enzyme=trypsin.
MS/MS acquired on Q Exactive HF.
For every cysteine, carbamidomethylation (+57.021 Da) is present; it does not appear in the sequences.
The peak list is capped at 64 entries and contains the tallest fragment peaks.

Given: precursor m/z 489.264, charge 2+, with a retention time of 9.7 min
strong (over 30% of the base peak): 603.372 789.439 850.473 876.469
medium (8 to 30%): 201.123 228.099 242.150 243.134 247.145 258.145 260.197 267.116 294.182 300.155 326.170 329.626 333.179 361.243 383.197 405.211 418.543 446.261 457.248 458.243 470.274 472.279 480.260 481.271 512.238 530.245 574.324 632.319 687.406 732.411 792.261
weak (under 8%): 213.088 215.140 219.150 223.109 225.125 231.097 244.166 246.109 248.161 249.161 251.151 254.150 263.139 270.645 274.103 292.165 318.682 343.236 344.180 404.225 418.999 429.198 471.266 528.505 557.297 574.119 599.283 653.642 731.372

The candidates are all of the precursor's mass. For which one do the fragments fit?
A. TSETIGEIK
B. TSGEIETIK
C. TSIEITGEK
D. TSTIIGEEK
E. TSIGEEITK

Select B (TSGEIETIK). Matched b and y ions: 4 for A, 7 for B, 3 for C, 2 for D and 4 for E.

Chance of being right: 99%
Identified fragments: {"b3-H2O": 228.10, "b3": 246.11, "y2": 260.20, "int SGE": 274.10, "int GEI": 300.16, "int IET-H2O": 326.17, "y3-H2O": 343.24, "int IET": 344.18, "y3": 361.24, "int GEIE": 429.20, "y4-H2O": 472.28, "p-H2O 2+": 480.26, "y5": 603.37, "y6": 732.41, "y7": 789.44, "y8": 876.47}